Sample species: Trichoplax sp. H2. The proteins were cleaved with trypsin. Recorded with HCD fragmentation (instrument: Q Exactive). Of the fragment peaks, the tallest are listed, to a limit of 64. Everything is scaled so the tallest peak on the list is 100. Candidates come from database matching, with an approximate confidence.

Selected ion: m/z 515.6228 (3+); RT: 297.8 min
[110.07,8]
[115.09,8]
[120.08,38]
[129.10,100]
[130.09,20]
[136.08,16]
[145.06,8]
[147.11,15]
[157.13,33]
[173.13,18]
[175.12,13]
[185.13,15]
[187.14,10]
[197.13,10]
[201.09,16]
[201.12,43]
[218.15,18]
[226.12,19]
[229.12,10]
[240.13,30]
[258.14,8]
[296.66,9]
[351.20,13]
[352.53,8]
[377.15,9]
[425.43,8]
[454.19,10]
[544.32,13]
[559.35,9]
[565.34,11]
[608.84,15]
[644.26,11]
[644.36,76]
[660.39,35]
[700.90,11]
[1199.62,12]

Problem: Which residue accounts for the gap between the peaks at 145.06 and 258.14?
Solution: The peaks are 113.08 apart, matching leucine or isoleucine (L/I) with residue mass 113.08.

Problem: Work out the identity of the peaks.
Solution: y1-H2O (129.10); y1-NH3 (130.09); b2 (145.06); y1 (147.11); int LA-CO (157.13); int LA (185.13); int AE (201.09); y2-NH3 (201.12); y2 (218.15); int EV (229.12); b3-H2O (240.13); b3 (258.14); y10^2+ (544.32); y5 (559.35); y11^2+ (608.84); y12^2+ (644.36); y6 (660.39); y13^2+ (700.90)

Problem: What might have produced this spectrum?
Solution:
1. GSLAEADKITLEVAK (99%)

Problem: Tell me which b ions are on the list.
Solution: b2 and b3.

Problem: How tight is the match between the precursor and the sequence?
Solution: Taking 515.6225 as the calculated m/z, the error equals +0.5 ppm.